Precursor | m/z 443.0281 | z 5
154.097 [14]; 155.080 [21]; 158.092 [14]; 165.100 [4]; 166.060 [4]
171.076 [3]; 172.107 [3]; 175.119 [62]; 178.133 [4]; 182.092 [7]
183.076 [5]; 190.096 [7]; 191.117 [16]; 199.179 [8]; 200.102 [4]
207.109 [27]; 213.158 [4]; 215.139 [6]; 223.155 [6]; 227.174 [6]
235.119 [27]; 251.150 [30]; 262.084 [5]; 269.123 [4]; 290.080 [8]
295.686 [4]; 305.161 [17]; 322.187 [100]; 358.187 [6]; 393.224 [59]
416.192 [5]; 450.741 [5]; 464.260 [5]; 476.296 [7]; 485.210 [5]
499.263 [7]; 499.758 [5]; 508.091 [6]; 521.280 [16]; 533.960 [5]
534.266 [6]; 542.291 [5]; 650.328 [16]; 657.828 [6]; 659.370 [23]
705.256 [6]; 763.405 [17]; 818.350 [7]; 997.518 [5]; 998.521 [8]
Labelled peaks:
mz,ion
175.119,y1 +R
322.187,y2 +F
393.224,y3 +A
464.260,y4 +A
521.280,y5 +G
650.328,y6 +E
763.405,y7 +L
450.741,y8++ +H
997.518,y9 +P
499.263,y9++
200.102,b2 +QA
158.092,y1-NH3
305.161,y2-NH3
182.092,b2-H2O
183.076,b2-NH3
269.123,b3-H2O
416.192,b4-H2O
705.256,b6-H2O
818.350,b7-H2O
172.107,a2
223.155,int. LH-CO
235.119,int. PH
251.150,int. LH
262.084,int. C[Carbamidomethyl]E-CO
290.080,int. C[Carbamidomethyl]E
476.296,int. HLKP
534.266,int. PHLEG
Best candidate: QASFC[Carbamidomethyl]ELHLKPHLEGAAFR
Match confidence: 99%
Precursor error: -0.6 ppm
Explained intensity: 70%
Bonds covered: 10 of 18
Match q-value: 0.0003
Precursor neutral mass: 2210.104 Da
Residues the ladder does not order: Q1-A2, S3-K10

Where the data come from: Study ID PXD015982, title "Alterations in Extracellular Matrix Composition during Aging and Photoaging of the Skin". The sample was taken from Homo sapiens. Sample details: material: skin, forearm (sun-exposed). The enzyme used for digestion was trypsin. Analysis was carried out on LTQ Orbitrap Velos.